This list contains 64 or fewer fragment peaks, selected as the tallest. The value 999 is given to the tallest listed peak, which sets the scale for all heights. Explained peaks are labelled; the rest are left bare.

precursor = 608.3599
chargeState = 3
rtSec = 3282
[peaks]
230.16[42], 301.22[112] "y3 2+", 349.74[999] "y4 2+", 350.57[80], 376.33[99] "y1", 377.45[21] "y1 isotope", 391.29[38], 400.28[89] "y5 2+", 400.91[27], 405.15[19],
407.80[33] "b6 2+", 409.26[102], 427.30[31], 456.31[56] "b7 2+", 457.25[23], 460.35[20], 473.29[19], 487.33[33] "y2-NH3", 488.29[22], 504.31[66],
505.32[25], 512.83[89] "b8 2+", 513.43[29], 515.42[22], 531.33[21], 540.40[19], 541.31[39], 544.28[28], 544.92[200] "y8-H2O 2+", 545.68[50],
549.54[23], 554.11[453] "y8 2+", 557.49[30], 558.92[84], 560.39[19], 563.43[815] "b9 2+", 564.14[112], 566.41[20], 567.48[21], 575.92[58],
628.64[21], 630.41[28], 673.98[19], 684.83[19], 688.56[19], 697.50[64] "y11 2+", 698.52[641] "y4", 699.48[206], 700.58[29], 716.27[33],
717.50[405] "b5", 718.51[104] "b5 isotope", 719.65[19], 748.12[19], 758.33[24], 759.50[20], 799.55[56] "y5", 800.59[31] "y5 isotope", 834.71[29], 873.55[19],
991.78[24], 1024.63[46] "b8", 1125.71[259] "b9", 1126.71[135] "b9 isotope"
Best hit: [TMT6plex]-EASSLPPLTPPQK[TMT6plex]
Confidence: very strong
Competing matches: -
Mods: a TMT 6/10/11-plex tag on the N-terminus and a TMT 6/10/11-plex tag on K13; Chemical formula: C77[13C]8H141N17[15N]2O24; Cleavages seen: 8 of 12; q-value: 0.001; From protein: PCI domain-containing protein (PECAL_6P16550, A0A8J2SY68); Taxon: Pelagomonas calceolata; Precursor neutral mass: 1822.058 Da

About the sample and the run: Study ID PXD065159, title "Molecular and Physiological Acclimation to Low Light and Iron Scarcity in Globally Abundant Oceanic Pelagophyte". The sample material stems from Pelagomonas calceolata. Experimental condition: strain: CCMP1756; material: cells; medium: Aquil synthetic seawater; mixed conditions: iron replete, deplete and resupply at high and low light, day and night, plus pooled reference; fraction: 10. Proteins were proteolysed with trypsin. For these measurements the instrument was LTQ Orbitrap Velos and fragmentation was done by CID. Fragment masses are of low resolution, good to about 0.5 m/z.